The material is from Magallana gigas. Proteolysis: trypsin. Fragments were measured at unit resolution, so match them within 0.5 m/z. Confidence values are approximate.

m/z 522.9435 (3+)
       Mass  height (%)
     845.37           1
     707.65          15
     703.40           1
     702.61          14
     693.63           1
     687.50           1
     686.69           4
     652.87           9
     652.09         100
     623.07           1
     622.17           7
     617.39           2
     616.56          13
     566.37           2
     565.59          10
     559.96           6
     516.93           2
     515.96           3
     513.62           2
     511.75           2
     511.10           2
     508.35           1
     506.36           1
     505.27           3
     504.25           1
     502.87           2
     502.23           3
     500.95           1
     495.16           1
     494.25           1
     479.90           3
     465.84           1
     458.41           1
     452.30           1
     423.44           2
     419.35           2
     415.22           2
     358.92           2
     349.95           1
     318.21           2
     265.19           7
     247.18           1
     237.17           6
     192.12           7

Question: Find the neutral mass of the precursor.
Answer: 1565.809 Da, found by subtracting 1.00728 from the m/z and multiplying the difference by 3.

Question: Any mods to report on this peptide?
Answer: No modification to report.

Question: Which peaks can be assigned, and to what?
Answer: 502.23 (y8²⁺), 559.96 (y9²⁺), 616.56 (y10²⁺), 652.09 (y11²⁺), 702.61 (y12²⁺), 265.19 (b2), 565.59 (b10-H2O²⁺), 237.17 (a2)

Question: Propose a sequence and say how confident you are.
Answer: YTAIDELVKDFPR
Conf.: 99%

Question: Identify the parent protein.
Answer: CABIT domain-containing protein (A0A8W8IG18), residues 85 to 97 (not unique: other genes encoding it, 1).

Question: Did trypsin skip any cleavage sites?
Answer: 1 (after K9).

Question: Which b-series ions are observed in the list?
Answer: b2.

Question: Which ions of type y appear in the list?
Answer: y8, y9, y10, y11 and y12.